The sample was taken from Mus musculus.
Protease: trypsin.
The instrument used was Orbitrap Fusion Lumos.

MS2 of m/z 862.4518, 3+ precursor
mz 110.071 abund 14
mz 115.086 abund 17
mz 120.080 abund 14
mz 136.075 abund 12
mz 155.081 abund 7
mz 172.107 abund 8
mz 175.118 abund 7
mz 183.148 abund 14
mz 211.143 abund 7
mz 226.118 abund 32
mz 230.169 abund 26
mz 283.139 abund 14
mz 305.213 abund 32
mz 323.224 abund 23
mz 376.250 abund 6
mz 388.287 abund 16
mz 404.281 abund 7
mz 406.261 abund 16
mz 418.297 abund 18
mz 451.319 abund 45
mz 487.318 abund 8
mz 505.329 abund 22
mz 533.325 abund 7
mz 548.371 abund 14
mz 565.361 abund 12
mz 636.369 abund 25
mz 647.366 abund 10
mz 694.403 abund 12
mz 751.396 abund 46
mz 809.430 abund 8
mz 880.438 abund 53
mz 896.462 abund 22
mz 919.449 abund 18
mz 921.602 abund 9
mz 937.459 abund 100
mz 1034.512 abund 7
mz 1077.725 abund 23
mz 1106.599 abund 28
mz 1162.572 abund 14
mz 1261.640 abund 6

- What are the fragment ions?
  y1+ 451.319
y2+ 565.361
y3+ 694.403
y4+ 809.430
y5+ 896.462
y7+ 1106.599
b1+ 406.261
b2+ 505.329
b3+ 636.369
b4+ 751.396
b5+ 880.438
b6+ 937.459
b7+ 1034.512
b8+ 1162.572
b9+ 1261.640
b2-H2O+ 487.318
b6-H2O+ 919.449
int. GP 155.081
int. PL-CO 183.148
int. PL 211.143
int. PQ 226.118
int. GPQ 283.139
immonium F 120.080
tag ion 305.213

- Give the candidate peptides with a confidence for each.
  (+304.21)-TVMDEGPQVFAPLSDENK(+304.21) (99%)